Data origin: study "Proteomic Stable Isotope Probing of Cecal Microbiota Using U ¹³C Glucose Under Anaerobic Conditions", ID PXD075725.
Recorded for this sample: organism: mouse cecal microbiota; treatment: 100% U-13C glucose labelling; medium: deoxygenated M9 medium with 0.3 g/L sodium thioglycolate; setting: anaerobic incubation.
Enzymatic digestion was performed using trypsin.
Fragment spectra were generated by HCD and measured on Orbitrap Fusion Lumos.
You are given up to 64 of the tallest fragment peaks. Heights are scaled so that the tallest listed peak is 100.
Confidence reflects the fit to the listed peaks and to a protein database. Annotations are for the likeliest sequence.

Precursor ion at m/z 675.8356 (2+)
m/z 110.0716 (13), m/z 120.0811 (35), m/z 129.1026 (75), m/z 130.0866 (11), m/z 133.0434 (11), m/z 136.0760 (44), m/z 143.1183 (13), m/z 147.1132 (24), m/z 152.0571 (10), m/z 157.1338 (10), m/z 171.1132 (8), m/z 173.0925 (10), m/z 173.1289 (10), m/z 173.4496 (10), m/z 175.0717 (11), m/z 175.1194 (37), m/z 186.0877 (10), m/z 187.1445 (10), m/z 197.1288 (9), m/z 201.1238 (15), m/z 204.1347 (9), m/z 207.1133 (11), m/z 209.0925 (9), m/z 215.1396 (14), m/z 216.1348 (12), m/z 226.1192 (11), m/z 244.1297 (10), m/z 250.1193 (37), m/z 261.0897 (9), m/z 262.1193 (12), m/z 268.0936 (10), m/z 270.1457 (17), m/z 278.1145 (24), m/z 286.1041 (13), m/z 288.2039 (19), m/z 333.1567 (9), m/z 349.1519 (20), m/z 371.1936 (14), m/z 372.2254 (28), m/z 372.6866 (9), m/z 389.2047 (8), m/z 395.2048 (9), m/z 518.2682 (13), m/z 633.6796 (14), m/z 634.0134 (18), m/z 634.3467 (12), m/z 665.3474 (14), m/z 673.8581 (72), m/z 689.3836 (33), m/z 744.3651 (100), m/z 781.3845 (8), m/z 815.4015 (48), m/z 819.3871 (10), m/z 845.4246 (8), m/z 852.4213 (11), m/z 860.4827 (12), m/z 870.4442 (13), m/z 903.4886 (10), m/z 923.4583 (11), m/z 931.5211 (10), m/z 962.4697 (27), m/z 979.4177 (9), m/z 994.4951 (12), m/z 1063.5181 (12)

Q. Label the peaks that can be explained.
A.
- 175.1194: y1+ +R
- 518.2682: y5+
- 744.3651: y7+ +PE
- 372.6866: y7++
- 815.4015: y8+ +A
- 962.4697: y9+ +F
- 1063.5181: y10+ +T
- 175.0717: b2+ +SS
- 389.2047: b4+ +LT
- 270.1457: b3-H2O+
- 371.1936: b4-H2O+
- 120.0811: imm. F

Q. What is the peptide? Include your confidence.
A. SSLTFAPEAGSQR
Estimated confidence: very strong

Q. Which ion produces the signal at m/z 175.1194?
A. mz=175.1194; ion=y1+; description=the last residue (R), charge 1+

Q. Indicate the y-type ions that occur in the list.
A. y1, y5, y7, y8, y9 and y10.

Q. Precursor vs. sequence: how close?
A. The calculated m/z is 675.8360, so the error is -0.7 ppm.

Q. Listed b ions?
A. b2 and b4.